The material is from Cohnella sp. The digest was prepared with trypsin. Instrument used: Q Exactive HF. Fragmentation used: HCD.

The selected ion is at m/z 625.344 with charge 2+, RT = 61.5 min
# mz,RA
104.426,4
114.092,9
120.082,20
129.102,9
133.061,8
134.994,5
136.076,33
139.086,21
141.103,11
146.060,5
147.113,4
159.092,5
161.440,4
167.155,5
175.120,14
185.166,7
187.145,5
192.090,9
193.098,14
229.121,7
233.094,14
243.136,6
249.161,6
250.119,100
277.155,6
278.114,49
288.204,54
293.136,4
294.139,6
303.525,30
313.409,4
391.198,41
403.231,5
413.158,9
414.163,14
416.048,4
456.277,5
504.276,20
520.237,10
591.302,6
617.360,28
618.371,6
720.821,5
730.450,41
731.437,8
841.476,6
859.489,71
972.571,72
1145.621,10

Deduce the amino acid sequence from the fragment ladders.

Precursor at m/z 625.344 and 2+, hence neutral mass 1248.673 Da.

In the y series, reading runs from the C-terminus and begins at water plus a proton (19.018):
y1 175.120: +156.102 = R
y2 288.204: +113.084 = L/I
y3 403.231: +115.027 = D
y4 504.276: +101.045 = T
y5 617.360: +113.084 = L/I
y6 730.450: +113.090 = L/I
y7 859.489: +129.039 = E
y8 972.571: +113.082 = L/I
Subtracting the last y ion from MH+: 277.11 = a gap that could be N + Y

Start at 1.007 (a proton) and follow the b series from the N-terminus:
b2 278.114: +277.107 = a gap that could be N + Y
b3 391.198: +113.084 = L/I
b4 520.237: +129.039 = E

Putting the steps together: <277.107>LELLTDLR. This is not a full sequence. Any L could be I.

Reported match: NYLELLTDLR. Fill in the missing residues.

277.107 Da is NY, whose residues add up to 277.106.
Calculated mass 1248.671 Da; observed 1248.673 Da.

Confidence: confident, 99%
Assigned peaks: 175.12 y1 | 288.20 y2 | 403.23 y3 | 504.28 y4 | 617.36 y5 | 730.45 y6 | 859.49 y7 | 972.57 y8 | 278.11 b2 | 391.20 b3 | 520.24 b4 | 841.48 y7-H2O | 250.12 a2 | 229.12 internal DL | 243.14 internal LE | 249.16 internal YL-CO | 277.16 internal YL | 136.08 immonium Y